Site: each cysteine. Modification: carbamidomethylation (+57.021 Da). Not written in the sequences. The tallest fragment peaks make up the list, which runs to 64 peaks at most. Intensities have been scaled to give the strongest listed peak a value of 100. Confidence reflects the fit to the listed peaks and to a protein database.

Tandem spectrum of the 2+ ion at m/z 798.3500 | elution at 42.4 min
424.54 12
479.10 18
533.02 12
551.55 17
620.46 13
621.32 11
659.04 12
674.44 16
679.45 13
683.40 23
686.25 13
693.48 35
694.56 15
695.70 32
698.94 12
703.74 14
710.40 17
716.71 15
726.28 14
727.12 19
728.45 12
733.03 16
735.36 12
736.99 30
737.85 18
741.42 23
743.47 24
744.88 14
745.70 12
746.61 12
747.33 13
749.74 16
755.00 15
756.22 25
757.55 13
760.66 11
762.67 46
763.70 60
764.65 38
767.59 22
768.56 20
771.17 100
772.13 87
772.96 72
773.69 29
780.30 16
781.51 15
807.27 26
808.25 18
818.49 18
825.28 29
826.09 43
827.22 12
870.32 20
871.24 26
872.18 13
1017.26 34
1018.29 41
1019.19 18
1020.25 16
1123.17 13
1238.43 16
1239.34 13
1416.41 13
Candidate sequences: {"DDQGYM[+15.9949]VPAEEVAR": 0.90}
Calculated monoisotopic mass: 1594.6933 Da; Mass error: -4.9 ppm; Intensity explained: 18%; Bond coverage: 4 of 13; Protein match: Cytochrome bo(3) ubiquinol oxidase subunit 1 (cyoB, Q88PN6); Position in protein: 632-645; Taxon: Pseudomonas putida; Measured neutral mass: 1594.685 Da; Order taken from the database: Q3-Y5, P8-R14
Fragment annotation:
y6 or y12-H2O++: 674.44
y12++: 683.40
b6: 726.28
y7: 771.17
b7-H2O: 807.27
b7: 825.28
y8: 870.32
y9: 1017.26

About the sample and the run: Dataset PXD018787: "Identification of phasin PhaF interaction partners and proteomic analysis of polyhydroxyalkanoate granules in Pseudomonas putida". Sample from Pseudomonas putida KT2440. The sample: strain: KT2440; material: PHA granules; medium: M63 nitrogen-limited minimal medium with 15 mM sodium octanoate; time: 24 hours; extract: glycerol gradient granule isolation. Protein cleavage by trypsin. Spectra from LTQ Orbitrap Velos, fragmentation method CID. MS2 resolution: low (0.5 m/z tolerance).